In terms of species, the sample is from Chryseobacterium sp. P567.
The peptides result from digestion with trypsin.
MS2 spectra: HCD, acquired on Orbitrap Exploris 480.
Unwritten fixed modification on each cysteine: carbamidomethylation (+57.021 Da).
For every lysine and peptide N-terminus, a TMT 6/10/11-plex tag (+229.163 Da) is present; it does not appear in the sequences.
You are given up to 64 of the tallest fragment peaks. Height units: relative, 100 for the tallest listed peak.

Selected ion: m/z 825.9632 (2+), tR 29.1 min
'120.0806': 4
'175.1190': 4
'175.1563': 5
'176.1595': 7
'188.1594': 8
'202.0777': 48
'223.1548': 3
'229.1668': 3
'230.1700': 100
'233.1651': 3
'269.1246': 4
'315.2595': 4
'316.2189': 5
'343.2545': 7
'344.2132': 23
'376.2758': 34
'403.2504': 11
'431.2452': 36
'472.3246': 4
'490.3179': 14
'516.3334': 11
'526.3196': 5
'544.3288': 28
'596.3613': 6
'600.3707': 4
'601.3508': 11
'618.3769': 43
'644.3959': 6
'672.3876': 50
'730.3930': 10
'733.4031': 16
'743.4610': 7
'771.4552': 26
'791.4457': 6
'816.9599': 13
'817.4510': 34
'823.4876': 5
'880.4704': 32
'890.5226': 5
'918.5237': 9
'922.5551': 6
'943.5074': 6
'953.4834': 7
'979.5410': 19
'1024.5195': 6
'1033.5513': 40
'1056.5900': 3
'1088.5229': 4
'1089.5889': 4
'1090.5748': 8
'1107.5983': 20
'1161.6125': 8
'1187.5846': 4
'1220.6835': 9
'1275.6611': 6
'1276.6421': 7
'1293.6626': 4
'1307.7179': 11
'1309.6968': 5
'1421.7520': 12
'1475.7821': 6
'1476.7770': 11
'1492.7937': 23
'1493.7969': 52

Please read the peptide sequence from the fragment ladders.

The precursor sits at m/z 825.9632 with charge 2+, so the neutral mass is 1649.912 Da.

From the C-terminus, the y series, with water plus one proton (19.018) as its origin:
y1 376.2758: +357.2580 = K(+229.16)
y2 490.3179: +114.0421 = N
y3 618.3769: +128.0590 = Q
y4 733.4031: +115.0262 = D
y5 880.4704: +147.0673 = F
y6 979.5410: +99.0706 = V
y7 1107.5983: +128.0573 = Q
y8 1220.6835: +113.0852 = L/I
y9 1307.7179: +87.0344 = S
MH+ - last y ion: 343.20 = N with the terminal +229.16

From a start of one proton (1.007), the b ions read from the N-terminal end:
b1 344.2132: +343.2059 = N with the terminal +229.16
b2 431.2452: +87.0320 = S
b3 544.3288: +113.0836 = L/I
b4 672.3876: +128.0588 = Q
b5 771.4552: +99.0676 = V
b6 918.5237: +147.0685 = F
b7 1033.5513: +115.0276 = D
b8 1161.6125: +128.0612 = Q
b9 1275.6611: +114.0486 = N
Last b ion to whole peptide (MH+, less water): 357.25 = K(+229.16)

Assigned peptide NSIQVFDQNK, theoretical mass 1649.914 Da. These steps cannot tell L from I.

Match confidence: 0.99
Annotation:
m/z 120.0806: F immonium
m/z 230.1700: tag ion
m/z 316.2189: a1
m/z 344.2132: b1
m/z 376.2758: y1
m/z 403.2504: a2
m/z 431.2452: b2
m/z 490.3179: y2
m/z 516.3334: a3
m/z 526.3196: b3-H2O
m/z 544.3288: b3
m/z 600.3707: y3-H2O
m/z 601.3508: y3-NH3
m/z 618.3769: y3
m/z 644.3959: a4
m/z 672.3876: b4
m/z 733.4031: y4
m/z 743.4610: a5
m/z 771.4552: b5
m/z 816.9599: p-H2O^2+
m/z 817.4510: p-NH3^2+
m/z 880.4704: y5
m/z 918.5237: b6
m/z 979.5410: y6
m/z 1033.5513: b7
m/z 1089.5889: y7-H2O
m/z 1090.5748: y7-NH3
m/z 1107.5983: y7
m/z 1161.6125: b8
m/z 1220.6835: y8
m/z 1275.6611: b9
m/z 1307.7179: y9